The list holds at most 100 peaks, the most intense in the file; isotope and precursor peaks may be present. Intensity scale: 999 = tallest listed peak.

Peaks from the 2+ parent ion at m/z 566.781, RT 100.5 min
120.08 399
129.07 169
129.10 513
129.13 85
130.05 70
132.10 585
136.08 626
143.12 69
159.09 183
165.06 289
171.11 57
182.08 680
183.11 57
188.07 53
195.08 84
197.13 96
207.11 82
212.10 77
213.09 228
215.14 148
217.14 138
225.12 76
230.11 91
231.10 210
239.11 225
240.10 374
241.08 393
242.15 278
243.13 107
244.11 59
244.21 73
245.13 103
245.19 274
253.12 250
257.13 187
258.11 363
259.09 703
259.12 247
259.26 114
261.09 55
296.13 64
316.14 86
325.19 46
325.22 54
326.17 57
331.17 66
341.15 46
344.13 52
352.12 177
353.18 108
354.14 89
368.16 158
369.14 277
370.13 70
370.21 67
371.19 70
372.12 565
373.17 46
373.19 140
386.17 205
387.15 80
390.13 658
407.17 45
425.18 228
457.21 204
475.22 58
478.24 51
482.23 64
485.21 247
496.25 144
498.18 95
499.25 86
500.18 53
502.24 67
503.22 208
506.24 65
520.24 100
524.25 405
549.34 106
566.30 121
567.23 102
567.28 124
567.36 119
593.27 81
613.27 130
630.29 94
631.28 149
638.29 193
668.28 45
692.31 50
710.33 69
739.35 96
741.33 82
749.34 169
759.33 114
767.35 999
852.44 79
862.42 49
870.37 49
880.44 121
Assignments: 132.10 (y_1) | 231.10 (a_2) | 241.08 (b_2-H2O) | 245.19 (y_2) | 259.09 (b_2) | 353.18 (int QEL-H2O) | 368.16 (int QQE-H2O) | 370.21 (int LQQ) | 371.19 (int QEL) | 372.12 (b_3-H2O) | 373.19 (int MLQ) | 386.17 (int QQE) | 390.13 (b_3) | 475.22 (a_4) | 485.21 (b_4-H2O) | 499.25 (int LQQE) | 502.24 (int EMLQ) | 503.22 (b_4) | 613.27 (b_5-H2O) | 631.28 (b_5) | 741.33 (b_6-H2O) | 759.33 (b_6) | 870.37 (b_7-H2O)
Best match: EEMLQQELL (0.99)
Molecular formula: C48H81N11O18S | Monoisotopic mass: 1131.5482 Da | Intensity explained: 31% | Cleavages seen: 7 of 8 | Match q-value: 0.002 | Order not fixed by the main ion series: none

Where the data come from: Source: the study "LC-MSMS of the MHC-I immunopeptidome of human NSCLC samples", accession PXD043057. Organism: Homo sapiens. Conditions of this sample: material: lung tumor tissue; clinical group: non-small cell lung carcinoma; extract: MHC class I immunoprecipitation (W6/32), eluted peptides. Data were acquired on peptides that had not been treated with a protease. The measurements were made on orbitrap.